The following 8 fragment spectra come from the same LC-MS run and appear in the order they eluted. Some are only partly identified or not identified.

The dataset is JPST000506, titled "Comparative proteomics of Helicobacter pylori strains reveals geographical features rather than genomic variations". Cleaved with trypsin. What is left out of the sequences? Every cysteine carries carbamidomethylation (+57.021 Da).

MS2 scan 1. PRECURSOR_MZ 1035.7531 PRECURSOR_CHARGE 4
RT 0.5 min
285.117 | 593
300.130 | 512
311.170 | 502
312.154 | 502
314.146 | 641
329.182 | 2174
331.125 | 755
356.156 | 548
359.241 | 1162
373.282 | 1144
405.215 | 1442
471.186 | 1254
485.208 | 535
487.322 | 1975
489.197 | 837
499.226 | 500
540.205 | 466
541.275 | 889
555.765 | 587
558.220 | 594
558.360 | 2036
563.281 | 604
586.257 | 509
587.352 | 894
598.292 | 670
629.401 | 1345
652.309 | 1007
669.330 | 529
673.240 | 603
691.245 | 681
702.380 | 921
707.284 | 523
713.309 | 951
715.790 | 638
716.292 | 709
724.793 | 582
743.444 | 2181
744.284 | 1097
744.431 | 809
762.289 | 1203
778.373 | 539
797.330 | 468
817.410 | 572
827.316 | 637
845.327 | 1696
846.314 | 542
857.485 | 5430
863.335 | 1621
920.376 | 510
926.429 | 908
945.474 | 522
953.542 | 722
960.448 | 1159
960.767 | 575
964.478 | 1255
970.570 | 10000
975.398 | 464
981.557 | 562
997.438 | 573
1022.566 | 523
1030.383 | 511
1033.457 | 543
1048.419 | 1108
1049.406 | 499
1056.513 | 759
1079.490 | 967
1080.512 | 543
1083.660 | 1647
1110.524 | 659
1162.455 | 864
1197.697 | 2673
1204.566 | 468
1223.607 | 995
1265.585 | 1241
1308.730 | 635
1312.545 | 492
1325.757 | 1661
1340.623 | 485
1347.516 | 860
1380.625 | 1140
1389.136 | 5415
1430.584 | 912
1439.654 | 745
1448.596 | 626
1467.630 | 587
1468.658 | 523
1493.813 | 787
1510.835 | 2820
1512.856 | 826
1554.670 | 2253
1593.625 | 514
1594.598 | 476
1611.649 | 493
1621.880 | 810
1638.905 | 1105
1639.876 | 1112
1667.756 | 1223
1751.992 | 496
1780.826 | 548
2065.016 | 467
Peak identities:
  373.282 y3+
  487.322 y4+
  558.360 y5+
  629.401 y6+
  743.444 y7+
  857.485 y8+
  970.570 y9+
  1083.660 y10+
  1197.697 y11+
  1325.757 y12+
  1510.835 y14+
  1638.905 y15+
  1751.992 y16+
  331.125 b4+
  489.197 b6+
  691.245 b8+
  762.289 b9+
  863.335 b10+
  920.376 b11+
  1048.419 b12+
  1162.455 b13+
  1347.516 b15+
  1448.596 b16+
  1611.649 b17+
  953.542 y9-NH3+
  1308.730 y12-NH3+
  1493.813 y14-NH3+
  1621.880 y15-NH3+
  471.186 b6-H2O+
  558.220 b7-H2O+
  673.240 b8-H2O+
  744.284 b9-H2O+
  845.327 b10-H2O+
  846.314 b10-NH3+
  1430.584 b16-H2O+
  1593.625 b17-H2O+
  1594.598 b17-NH3+
  300.130 int(GQN)
  314.146 int(QGQ)
  405.215 int(IQY)
Call: N(+0.98)GASGTSDATGQNGQTYSQSAIQYLQGQQNILNNAANLLK (95%)

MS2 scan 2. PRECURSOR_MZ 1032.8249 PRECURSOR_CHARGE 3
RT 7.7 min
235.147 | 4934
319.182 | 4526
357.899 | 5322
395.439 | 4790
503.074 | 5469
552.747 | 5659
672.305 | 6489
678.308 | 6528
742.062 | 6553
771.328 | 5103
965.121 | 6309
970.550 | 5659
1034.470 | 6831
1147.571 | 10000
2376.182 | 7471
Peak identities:
  678.308 y5+
  1034.470 y9+
  1147.571 y10+
Call: WDVHDVHQILEEYHFIGLADWEESK isolated at M+1 (60%)

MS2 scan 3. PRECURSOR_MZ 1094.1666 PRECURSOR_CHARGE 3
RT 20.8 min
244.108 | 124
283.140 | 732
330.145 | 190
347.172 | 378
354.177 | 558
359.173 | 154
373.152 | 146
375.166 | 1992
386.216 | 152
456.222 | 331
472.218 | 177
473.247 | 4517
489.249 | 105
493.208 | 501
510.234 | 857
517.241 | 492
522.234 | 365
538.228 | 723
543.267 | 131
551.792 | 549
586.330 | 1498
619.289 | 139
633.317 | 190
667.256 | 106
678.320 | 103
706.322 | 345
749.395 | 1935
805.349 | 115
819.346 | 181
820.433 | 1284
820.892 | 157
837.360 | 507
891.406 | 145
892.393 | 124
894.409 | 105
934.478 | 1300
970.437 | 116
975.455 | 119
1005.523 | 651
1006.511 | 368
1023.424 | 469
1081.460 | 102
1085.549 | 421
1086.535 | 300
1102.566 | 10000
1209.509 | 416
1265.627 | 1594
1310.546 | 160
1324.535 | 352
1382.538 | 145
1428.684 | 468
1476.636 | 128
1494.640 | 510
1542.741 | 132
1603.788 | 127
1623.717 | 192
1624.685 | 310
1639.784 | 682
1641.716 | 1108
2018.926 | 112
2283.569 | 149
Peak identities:
  473.247 y5+
  586.330 y6+
  749.395 y7+
  820.433 y8+
  934.478 y9+
  1005.523 y10+
  1102.566 y11+
  551.792 y11++
  1265.627 y12+
  633.317 y12++
  1428.684 y13+
  1542.741 y14+
  1639.784 y15+
  706.322 b6+
  837.360 b7+
  1023.424 b9+
  1209.509 b10+
  1324.535 b11+
  1494.640 b13+
  1641.716 b14+
  359.173 y4-NH3+
  456.222 y5-NH3+
  1085.549 y11-NH3+
  819.346 b7-H2O+
  1476.636 b13-H2O+
  1623.717 b14-H2O+
  1624.685 b14-NH3+
  244.108 int(GW)
  283.140 int(PAN)
  354.177 int(PANA)
  373.152 int(GWE)
  375.166 int(PNY)
  472.218 int(WN(+0.98)GL)
  517.241 int(PANAY)
  522.234 int(FPNY)
  538.228 int(PNYY)
Call: GLGWEYMGEWN(+0.98)GLFPNYYPANAYLPGGSR (50%); else GIGWEYMGEWN(+0.98)GLFPNYYPANAYLPGGSR (50%)
These differ only by I and L, which have the same mass.

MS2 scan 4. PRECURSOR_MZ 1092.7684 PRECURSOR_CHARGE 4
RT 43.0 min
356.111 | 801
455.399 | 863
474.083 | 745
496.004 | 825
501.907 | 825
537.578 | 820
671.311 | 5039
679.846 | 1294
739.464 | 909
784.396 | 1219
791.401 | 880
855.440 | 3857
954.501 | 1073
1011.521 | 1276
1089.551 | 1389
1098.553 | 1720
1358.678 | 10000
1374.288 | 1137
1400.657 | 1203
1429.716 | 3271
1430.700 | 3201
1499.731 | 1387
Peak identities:
  671.311 y5+
  784.396 y6+
  855.440 y7+
  954.501 y8+
  1011.521 y9+
  1098.553 y10+
  1358.678 y12+
  679.846 y12++
  1429.716 y13+
  791.401 b7+
  1400.657 b12+
  1499.731 b13+
Call: KLEEYGAMEYSVVINASASDSAAM(+15.99)QYLAPYSGVAIGEYFR isolated at M+1 (65%); else KLEEYGAMEYSVVIN(+0.98)ASASDSAAM(+15.99)QYLAPYSGVAIGEYFR (15%)
Either deamidation, or the instrument picked a heavier isotope.

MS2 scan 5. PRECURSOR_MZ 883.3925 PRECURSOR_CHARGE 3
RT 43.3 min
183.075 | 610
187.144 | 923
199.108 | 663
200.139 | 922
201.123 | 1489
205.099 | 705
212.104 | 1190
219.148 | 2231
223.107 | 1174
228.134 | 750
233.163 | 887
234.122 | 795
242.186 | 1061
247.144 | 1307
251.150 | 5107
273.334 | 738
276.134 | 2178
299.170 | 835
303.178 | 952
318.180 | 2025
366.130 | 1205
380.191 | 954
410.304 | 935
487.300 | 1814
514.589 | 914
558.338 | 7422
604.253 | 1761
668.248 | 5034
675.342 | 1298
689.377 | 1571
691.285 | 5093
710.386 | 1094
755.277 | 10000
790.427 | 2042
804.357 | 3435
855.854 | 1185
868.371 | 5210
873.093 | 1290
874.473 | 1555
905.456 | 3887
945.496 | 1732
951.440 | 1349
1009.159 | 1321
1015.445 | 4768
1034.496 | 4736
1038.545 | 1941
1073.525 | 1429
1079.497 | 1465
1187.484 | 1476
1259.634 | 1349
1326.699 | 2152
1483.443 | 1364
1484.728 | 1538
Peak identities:
  668.248 y5+
  755.277 y6+
  868.371 y7+
  1015.445 y8+
  247.144 b2+
  318.180 b3+
  1187.484 b12+
  604.253 y5-CH4SO+
  691.285 y6-CH4SO+
  951.440 y8-CH4SO+
  1079.497 y9-CH4SO+
  804.357 b9-H2O+
  219.148 a2+
  276.134 int(AFG)
  366.130 int(SYD)
Call: FVAFGGDGASYDIGFQFISGCM(+15.99)ER isolated at M+1 (90%)

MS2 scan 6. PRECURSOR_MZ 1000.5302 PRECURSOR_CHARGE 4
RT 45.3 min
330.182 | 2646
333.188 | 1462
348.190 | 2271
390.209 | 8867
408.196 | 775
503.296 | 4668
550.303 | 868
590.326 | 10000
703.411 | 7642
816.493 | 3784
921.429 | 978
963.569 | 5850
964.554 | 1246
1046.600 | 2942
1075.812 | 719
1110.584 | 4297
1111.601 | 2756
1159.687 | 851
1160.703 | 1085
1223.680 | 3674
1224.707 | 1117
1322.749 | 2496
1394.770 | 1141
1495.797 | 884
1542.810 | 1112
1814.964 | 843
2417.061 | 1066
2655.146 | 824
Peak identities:
  333.188 y3+
  390.209 y4+
  503.296 y5+
  590.326 y6+
  703.411 y7+
  816.493 y8+
  963.569 y9+
  1110.584 y10+
  1223.680 y11+
  1322.749 y12+
  348.190 b3+
  1046.600 y10-CH4SO+
  1159.687 y11-CH4SO+
  330.182 b3-H2O+
  408.196 int(LM(+15.99)F)
Call: VFTIANFFSSNHDFITGFFVVLTAVLM(+15.99)FLISLGASR isolated at M+1 (80%); else VFTIAN(+0.98)FFSSNHDFITGFFVVLTAVLM(+15.99)FLISLGASR (5%); else VFTIANFFSSN(+0.98)HDFITGFFVVLTAVLM(+15.99)FLISLGASR (5%)
Either deamidation, or the instrument picked a heavier isotope.

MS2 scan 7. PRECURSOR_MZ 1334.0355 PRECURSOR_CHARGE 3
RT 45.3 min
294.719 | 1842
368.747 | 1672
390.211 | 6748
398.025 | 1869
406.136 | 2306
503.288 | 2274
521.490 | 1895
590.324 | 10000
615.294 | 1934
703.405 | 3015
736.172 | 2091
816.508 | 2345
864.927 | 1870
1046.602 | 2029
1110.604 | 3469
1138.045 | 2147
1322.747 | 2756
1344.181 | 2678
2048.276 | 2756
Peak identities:
  390.211 y4+
  503.288 y5+
  590.324 y6+
  703.405 y7+
  816.508 y8+
  1110.604 y10+
  1322.747 y12+
  1046.602 y10-CH4SO+
  1138.045 b20-NH3++
Call: VFTIANFFSSNHDFITGFFVVLTAVLM(+15.99)FLISLGASR isolated at M+2 (30%); else VFTIAN(+0.98)FFSSNHDFITGFFVVLTAVLM(+15.99)FLISLGASR isolated at M+1 (15%); else VFTIANFFSSN(+0.98)HDFITGFFVVLTAVLM(+15.99)FLISLGASR isolated at M+1 (15%)
Either deamidation, or the instrument picked a heavier isotope.

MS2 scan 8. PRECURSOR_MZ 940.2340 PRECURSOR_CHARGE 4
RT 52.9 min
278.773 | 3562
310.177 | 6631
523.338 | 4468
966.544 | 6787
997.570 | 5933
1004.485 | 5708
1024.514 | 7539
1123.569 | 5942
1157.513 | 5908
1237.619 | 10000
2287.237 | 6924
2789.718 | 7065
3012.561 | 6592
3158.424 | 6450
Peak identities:
  310.177 y2+
  997.570 y8+
  1024.514 b9+
  1123.569 b10+
  1237.619 b11+
Call: DLSSEHIEIVNPEMPLATINEDAQLNFSLIIYK isolated at M+1 (55%)